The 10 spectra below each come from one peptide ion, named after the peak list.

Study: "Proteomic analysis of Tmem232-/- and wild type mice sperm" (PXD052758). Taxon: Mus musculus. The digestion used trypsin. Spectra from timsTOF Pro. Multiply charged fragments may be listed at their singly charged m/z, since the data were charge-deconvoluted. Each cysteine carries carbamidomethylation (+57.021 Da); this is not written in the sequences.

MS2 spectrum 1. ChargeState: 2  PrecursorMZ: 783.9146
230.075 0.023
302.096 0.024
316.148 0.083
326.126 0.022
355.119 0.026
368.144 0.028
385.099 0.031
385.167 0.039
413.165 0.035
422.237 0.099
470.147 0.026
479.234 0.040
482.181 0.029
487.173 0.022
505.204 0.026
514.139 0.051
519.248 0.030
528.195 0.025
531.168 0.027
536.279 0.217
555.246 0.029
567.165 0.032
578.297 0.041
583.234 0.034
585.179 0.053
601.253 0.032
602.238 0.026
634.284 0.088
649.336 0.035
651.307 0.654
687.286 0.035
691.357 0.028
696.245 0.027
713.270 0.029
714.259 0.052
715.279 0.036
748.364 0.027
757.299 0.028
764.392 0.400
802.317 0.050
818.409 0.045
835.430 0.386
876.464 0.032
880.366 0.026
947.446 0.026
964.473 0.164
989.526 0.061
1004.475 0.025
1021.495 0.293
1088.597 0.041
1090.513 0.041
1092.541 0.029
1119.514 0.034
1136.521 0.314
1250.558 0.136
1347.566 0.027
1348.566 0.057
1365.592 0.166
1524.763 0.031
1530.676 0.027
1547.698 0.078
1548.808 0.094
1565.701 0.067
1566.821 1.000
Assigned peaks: 691.357 y6, 989.526 y9, 1088.597 y10, 479.234 b6, 578.297 b7, 649.336 b8, 876.464 b10, 1092.541 b12, 536.279 y10-NH3++, 1566.821 p
Best hit: HGGGGIVANLSEQSLK, probable
Monoisotopic mass: 1565.8162 Da
Source protein: Protein phosphatase 1 regulatory subunit 7 (Ppp1r7, Q3UM45)
Species: Mus musculus
Residues the ladder does not order: H1-I6, N9-L10, S11-E12, Q13-K16

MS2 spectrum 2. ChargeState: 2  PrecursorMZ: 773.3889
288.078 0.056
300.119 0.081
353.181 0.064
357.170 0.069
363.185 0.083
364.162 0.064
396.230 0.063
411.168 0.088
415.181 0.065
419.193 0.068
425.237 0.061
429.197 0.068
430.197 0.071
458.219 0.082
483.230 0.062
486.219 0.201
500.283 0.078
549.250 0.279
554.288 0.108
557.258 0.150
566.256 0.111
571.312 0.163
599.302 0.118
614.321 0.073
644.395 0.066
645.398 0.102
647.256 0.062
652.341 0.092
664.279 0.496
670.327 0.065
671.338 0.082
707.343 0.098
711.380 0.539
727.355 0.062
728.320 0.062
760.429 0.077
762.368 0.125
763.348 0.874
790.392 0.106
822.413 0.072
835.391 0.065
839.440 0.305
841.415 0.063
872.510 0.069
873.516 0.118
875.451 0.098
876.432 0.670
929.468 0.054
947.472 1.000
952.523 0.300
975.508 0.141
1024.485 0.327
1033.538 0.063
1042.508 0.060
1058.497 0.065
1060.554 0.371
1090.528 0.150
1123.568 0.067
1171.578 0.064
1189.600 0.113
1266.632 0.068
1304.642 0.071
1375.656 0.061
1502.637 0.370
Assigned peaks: 614.321 y6, 711.380 y7, 839.440 y8, 952.523 y9, 300.119 b3, 707.343 b6, 835.391 b7, 483.230 y5-H2O, 822.413 y8-NH3
Best hit: PSDFFLQPLDGGPR, probable
Monoisotopic mass: 1544.7623 Da
Source protein: Aprataxin and PNK-like factor (Aplf, Q9D842)
Species: Mus musculus
Residues the ladder does not order: P1-D3, L9-R14

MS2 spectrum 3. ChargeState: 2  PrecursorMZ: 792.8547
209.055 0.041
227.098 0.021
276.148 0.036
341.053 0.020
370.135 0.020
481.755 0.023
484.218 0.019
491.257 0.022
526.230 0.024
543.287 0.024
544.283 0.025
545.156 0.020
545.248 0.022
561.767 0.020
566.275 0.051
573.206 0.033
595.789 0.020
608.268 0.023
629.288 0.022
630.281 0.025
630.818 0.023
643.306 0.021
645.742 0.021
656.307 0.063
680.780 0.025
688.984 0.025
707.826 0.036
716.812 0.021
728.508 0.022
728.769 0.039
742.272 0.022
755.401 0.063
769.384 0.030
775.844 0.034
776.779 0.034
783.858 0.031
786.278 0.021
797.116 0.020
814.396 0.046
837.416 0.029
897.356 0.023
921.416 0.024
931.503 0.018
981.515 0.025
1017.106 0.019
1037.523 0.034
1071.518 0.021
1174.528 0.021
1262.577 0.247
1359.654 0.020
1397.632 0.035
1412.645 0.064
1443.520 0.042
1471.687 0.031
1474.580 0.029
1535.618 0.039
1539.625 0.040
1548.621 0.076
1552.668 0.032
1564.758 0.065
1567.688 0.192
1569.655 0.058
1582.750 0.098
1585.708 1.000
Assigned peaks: 755.401 y6, 1037.523 y9, 656.307 y11++, 1412.645 y12, 370.135 b4-H2O, 783.858 p-H2O++
Best hit: DGTNCGPQHVCIAR, probable
Monoisotopic mass: 1583.6933 Da
Source protein: Disintegrin and metalloproteinase domain-containing protein 24 (Adam24, Q9R160)
Species: Mus musculus
Residues the ladder does not order: D1-G2, N4-C5, G6-Q8, H9-R14

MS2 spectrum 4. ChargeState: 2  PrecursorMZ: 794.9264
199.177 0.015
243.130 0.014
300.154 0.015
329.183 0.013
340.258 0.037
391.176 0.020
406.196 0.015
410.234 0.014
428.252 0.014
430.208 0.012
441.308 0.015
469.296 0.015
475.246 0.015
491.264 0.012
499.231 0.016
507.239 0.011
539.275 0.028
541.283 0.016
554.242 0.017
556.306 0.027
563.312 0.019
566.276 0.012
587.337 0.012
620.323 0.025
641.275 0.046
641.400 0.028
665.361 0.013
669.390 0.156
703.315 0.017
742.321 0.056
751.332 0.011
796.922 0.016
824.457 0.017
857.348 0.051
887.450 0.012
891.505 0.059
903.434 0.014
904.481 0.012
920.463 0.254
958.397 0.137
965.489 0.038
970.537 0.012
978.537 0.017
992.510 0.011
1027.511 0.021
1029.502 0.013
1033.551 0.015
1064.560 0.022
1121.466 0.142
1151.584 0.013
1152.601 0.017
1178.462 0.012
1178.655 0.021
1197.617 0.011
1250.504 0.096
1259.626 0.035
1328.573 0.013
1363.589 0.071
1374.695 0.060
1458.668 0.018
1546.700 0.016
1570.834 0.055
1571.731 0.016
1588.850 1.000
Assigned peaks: 491.264 y4, 920.463 y8, 1033.551 y9, 428.252 b4, 556.306 b5, 669.390 b6, 970.537 b9, 903.434 y8-NH3, 410.234 b4-H2O, 539.275 b5-NH3, 541.283 b10-NH3++, 641.400 a6, 1588.850 p
Best hit: KGLEQIPGFQCLAK, probable
Monoisotopic mass: 1587.8443 Da
Source protein: Serine hydrolase RBBP9 (Rbbp9, O88851)
Species: Mus musculus
Residues the ladder does not order: K1-E4, P7-F9, C11-K14

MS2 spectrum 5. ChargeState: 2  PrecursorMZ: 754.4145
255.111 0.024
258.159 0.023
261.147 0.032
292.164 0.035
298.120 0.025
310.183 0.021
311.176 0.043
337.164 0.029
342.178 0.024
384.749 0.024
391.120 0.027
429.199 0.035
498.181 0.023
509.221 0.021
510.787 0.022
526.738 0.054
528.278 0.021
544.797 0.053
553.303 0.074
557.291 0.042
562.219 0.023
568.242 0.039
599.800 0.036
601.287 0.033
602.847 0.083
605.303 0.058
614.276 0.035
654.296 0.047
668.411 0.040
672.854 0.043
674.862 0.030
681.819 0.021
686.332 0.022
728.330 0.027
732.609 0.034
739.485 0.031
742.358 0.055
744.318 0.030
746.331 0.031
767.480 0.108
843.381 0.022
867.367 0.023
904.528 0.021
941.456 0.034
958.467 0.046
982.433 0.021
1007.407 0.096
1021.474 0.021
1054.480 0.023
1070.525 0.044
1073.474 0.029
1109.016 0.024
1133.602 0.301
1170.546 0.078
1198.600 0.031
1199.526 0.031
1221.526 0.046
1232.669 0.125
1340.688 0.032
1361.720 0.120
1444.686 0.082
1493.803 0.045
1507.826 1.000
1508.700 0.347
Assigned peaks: 668.411 b6, 767.480 b7, 904.528 b8, 1133.602 b10, 1232.669 b11, 1361.720 b12, 310.183 b3-NH3, 672.854 b12-NH3++, 739.485 a7, 1507.826 p
Best hit: RIGIDLVHDNVEK, probable
Monoisotopic mass: 1506.8154 Da
Source protein: Tektin-5 (Tekt5, G5E8A8)
Species: Mus musculus
Residues the ladder does not order: R1-L6, D9-N10

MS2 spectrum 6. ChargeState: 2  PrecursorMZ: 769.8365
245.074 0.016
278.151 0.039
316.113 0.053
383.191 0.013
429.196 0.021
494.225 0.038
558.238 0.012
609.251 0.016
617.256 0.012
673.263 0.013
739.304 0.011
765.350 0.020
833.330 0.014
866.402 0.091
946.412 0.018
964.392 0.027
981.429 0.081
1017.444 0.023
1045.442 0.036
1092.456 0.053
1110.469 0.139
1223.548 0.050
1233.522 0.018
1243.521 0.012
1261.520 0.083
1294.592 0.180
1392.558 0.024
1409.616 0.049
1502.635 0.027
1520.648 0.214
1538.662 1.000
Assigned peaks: 278.151 y2, 494.225 y4, 609.251 y5, 765.350 y6, 866.402 y7, 981.429 y8, 1110.469 y9, 1223.548 y10, 1294.592 y11, 1409.616 y12, 245.074 b2, 316.113 b3, 429.196 b4, 558.238 b5, 673.263 b6, 1045.442 b9, 1261.520 b11, 1392.558 b12, 964.392 y8-NH3, 1092.456 y9-H2O, 1243.521 b11-H2O, 1017.444 a9, 1233.522 a11, 1538.662 p
Best hit: EDALEDTRDSEMK, secure
Monoisotopic mass: 1537.6566 Da
Source protein: Clusterin (Clu, Q06890)
Species: Mus musculus
Residues the ladder does not order: S10-E11

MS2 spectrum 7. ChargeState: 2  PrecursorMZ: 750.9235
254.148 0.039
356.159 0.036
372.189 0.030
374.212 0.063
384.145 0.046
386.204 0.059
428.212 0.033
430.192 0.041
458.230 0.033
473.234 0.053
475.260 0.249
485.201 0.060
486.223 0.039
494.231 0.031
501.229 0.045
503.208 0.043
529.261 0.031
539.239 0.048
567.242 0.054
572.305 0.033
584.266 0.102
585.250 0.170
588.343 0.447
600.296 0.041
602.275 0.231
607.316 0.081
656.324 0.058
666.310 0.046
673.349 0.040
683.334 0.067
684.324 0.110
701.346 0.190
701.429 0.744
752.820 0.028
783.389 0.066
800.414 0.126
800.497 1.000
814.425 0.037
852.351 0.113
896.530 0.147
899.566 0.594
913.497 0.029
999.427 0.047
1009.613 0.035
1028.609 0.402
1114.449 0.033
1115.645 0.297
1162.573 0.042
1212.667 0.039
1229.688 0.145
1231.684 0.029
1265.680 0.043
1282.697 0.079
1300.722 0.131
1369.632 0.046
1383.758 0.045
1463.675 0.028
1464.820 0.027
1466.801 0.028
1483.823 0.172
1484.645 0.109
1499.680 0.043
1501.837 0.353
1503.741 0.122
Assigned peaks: 374.212 y4, 475.260 y5, 588.343 y6, 701.429 y7, 800.497 y8, 899.566 y9, 1028.609 y10, 1115.645 y11, 1229.688 y12, 1300.722 y13, 386.204 b4, 473.234 b5, 602.275 b6, 701.346 b7, 800.414 b8, 913.497 b9, 458.230 y5-NH3, 1212.667 y12-NH3, 1282.697 y13-H2O, 1383.758 y14-H2O, 254.148 b3-H2O, 584.266 b6-H2O, 585.250 b6-NH3, 683.334 b7-H2O, 684.324 b7-NH3, 783.389 b8-NH3, 673.349 a7, 430.192 int NSEV
Best hit: VTANSEVVIITAGAR, secure
Monoisotopic mass: 1499.8308 Da
Source protein: L-lactate dehydrogenase (Ldhal6b, Q8BVP2)
Species: Mus musculus
Residues the ladder does not order: V1-T2, A12-R15

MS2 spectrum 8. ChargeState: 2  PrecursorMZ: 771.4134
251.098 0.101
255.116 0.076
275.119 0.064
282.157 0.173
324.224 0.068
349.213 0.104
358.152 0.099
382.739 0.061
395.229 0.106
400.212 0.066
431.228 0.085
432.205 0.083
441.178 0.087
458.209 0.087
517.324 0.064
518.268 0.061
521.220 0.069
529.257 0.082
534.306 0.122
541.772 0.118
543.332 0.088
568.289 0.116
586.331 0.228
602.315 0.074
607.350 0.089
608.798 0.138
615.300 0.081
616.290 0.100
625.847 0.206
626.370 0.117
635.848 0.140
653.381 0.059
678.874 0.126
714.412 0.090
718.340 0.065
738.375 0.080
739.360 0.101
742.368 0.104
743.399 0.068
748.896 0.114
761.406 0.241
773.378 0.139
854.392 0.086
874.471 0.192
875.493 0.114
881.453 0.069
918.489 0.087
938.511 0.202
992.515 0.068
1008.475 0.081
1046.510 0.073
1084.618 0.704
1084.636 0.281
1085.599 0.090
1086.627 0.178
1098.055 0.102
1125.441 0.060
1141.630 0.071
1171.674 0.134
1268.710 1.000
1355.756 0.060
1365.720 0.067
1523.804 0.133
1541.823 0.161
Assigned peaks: 761.406 y6, 874.471 y7, 1084.618 y9, 1171.674 y10, 586.331 y10++, 1268.710 y11, 1355.756 y12, 458.209 b4, 743.399 y6-H2O, 534.306 y9-NH3++, 625.847 y11-H2O++, 1541.823 p, 395.229 int PSPL
Best hit: WSPSPLIEDLKEK, secure
Monoisotopic mass: 1540.8137 Da
Residues the ladder does not order: P5-L6, E8-K13

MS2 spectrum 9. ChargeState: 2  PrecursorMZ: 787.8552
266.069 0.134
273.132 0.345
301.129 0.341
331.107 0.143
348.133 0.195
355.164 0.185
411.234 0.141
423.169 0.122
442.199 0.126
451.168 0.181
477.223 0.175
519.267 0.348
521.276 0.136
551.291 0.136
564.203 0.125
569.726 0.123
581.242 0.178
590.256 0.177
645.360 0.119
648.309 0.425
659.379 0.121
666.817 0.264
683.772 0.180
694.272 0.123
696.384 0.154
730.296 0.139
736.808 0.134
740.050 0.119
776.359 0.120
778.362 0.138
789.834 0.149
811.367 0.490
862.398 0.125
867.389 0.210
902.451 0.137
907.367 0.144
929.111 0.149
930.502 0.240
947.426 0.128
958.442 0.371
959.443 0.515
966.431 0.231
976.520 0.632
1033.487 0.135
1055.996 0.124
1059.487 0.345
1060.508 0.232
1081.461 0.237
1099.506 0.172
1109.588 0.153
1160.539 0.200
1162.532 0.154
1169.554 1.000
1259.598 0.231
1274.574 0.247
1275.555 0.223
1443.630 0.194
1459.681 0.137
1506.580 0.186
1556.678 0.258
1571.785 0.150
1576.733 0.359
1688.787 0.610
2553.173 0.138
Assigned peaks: 519.267 y4, 648.309 y5, 811.367 y6, 958.442 y7, 1059.487 y8, 1160.539 y9, 1274.574 y10, 301.129 b2, 1443.630 y11-NH3, 273.132 a2
Best hit: NWNTTFYEGTWR, secure
Monoisotopic mass: 1573.6950 Da
Source protein: Calpain-1 catalytic subunit (Capn1, O35350)
Species: Mus musculus
Residues the ladder does not order: N1-W2, G9-R12

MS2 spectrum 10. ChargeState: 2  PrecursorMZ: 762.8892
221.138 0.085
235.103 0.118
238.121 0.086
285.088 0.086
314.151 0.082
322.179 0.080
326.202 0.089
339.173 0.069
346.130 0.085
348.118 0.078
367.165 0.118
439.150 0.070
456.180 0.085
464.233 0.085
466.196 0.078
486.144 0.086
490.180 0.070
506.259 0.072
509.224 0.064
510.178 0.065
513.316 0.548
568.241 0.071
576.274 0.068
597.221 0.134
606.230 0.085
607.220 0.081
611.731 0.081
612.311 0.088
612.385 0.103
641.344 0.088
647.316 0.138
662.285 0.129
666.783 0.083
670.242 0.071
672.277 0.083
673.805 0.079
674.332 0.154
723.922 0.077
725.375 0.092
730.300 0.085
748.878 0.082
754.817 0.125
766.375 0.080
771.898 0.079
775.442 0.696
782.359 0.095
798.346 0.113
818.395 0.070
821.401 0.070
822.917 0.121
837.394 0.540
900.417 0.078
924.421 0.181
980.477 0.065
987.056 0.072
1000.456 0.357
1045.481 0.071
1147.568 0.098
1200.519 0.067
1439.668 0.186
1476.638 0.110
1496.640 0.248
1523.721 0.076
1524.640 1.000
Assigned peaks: 513.316 y4, 612.385 y5, 775.442 y6, 1147.568 y9, 647.316 y10-NH3++
Best hit: TLYENEYVPQIR, probable
Monoisotopic mass: 1523.7620 Da
Source protein: Ppnx protein (4930519F16Rik, Q8K3S1)
Species: Mus musculus
Residues the ladder does not order: T1-Y3, E4-E6, P9-R12